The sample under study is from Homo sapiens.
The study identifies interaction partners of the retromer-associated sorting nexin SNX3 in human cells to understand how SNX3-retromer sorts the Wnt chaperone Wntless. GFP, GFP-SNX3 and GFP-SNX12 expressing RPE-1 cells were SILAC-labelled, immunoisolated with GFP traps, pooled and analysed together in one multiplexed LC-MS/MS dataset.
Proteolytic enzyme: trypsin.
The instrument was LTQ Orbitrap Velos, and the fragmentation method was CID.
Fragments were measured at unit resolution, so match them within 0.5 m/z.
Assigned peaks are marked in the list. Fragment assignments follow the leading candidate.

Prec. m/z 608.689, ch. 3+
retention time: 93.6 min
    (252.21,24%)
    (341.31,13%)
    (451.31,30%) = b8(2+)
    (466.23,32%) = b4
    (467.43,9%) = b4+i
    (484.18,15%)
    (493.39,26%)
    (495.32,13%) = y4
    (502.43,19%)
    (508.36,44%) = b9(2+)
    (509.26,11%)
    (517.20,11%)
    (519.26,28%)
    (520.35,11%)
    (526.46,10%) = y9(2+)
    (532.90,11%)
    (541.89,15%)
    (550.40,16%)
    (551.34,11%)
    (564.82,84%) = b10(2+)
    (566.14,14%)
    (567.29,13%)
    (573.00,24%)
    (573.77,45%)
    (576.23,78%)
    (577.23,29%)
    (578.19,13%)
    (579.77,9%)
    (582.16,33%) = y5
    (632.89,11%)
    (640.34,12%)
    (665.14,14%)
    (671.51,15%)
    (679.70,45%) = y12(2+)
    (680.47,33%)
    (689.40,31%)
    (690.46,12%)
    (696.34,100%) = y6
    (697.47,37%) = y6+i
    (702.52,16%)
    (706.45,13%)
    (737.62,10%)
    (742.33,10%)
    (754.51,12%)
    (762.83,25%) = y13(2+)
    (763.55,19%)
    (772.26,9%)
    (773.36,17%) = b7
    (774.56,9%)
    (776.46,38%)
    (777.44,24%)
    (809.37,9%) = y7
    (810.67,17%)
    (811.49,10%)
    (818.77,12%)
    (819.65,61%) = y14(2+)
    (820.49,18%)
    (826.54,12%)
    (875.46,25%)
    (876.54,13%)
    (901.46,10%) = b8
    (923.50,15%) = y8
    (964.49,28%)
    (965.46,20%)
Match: DALR(+10)PPLQNINSVQLK(+8) (0.99)
Modified residues: a heavy SILAC label on R4 and a heavy SILAC label on K16 | Calculated mass: 1823.0384 Da | Cleavages seen: 9 of 15 | Protein match: Cytoskeleton-associated protein 5 (CKAP5, Q14008) | Protein's organism: Homo sapiens